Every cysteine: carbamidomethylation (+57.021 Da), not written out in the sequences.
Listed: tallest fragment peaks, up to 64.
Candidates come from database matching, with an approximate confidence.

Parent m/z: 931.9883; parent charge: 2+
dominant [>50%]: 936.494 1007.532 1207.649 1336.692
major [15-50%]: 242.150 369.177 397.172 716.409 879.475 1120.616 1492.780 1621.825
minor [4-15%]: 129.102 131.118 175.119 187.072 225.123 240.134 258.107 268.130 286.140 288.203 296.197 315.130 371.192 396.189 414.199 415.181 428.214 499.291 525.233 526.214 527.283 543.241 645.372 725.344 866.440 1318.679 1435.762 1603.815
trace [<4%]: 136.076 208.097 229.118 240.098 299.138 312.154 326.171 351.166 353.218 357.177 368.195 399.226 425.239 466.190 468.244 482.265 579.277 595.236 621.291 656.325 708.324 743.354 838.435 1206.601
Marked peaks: 1007.532 y9; 936.494 y8; 1336.692 y12; 1207.649 y11; 242.150 b2; 1621.825 y15; 1120.616 y10; 716.409 y6; 1492.780 y14; 879.475 y7; 225.123 b2-NH3; 258.107 internal-QE; 286.140 internal-EGV; 371.192 b3; 414.199 internal-QEGV; 175.119 y1; 1318.679 y12-H2O; 1435.762 y13; 645.372 y5; 315.130 internal-QEG; 428.214 b4; 499.291 a5; 866.440 y16-H2O²⁺; 415.181 internal-EGVE; 527.283 b5; 288.203 y2; 187.072 internal-EG; 268.130 internal-EGV-H2O; 1603.815 y15-H2O; 725.344 b7-H2O; 656.325 b6; 743.354 b7; 136.076 imm(Y); 240.098 internal-QE-H2O; 229.118 internal-VE; 838.435 b8-H2O
Best match: IQEGVESLAGYAD[-18.0106]IFLR - probable
Modifications: dehydration on D13
Formula: C85H131N21O26
Explained intensity: 83%
Backbone bonds with an ion: 13 of 16
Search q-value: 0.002
Source protein: Propionyl-CoA carboxylase beta chain, mitochondrial (PCCB, P05166)
Protein positions: 166-182
Precursor neutral mass: 1861.962 Da

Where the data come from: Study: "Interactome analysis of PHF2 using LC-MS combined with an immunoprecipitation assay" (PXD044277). Taxon: Homo sapiens. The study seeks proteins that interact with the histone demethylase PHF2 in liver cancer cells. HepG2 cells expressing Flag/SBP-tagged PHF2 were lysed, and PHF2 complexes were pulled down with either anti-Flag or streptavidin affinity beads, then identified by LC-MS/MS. Enzymatic digestion was performed using trypsin. Run on Q Exactive, fragmented with HCD.